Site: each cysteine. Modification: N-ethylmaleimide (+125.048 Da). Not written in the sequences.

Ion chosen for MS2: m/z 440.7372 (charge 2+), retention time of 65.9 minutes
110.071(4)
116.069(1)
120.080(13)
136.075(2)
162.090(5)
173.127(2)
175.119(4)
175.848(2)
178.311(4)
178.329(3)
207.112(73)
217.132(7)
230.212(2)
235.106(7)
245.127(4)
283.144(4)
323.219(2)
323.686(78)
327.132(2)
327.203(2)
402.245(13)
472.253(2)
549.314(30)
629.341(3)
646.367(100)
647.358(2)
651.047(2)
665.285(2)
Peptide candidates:
#1 SFPFNLR | good, 95%
Modified residues: none; Elemental formula: C42H61N11O10; Mass error: -0.5 ppm; Explained intensity: 89%; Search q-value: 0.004; Specificity: one end was not made by the enzyme; Residues whose order the peaks leave open: S1-F2, N5-L6
Peak identities:
110.071(4) = none
116.069(1) = none
120.080(13) = imm(F)
136.075(2) = none
162.090(5) = none
173.127(2) = none
175.119(4) = y(1)
175.848(2) = none
178.311(4) = none
178.329(3) = none
207.112(73) = a(2)
217.132(7) = int(FP-CO)
230.212(2) = none
235.106(7) = b(2)
245.127(4) = int(FP)
283.144(4) = none
323.219(2) = none
323.686(78) = y(5)^2
327.132(2) = none
327.203(2) = none
402.245(13) = y(3)
472.253(2) = int(PFNL)
549.314(30) = y(4)
629.341(3) = y(5)-NH3
646.367(100) = y(5)
647.358(2) = none
651.047(2) = none
665.285(2) = none

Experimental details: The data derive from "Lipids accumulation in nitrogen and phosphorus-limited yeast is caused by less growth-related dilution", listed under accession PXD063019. The study's record names Yarrowia lipolytica and Rhodotorula toruloides. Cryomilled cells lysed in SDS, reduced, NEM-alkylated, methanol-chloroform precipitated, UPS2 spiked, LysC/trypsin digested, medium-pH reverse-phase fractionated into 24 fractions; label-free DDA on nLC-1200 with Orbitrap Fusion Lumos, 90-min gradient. Sample conditions: strain: IFO0880; material: cells; method: label-free data-dependent acquisition, Orbitrap Fusion Lumos. Proteins were subjected to digestion with trypsin. Fragmentation was done with HCD.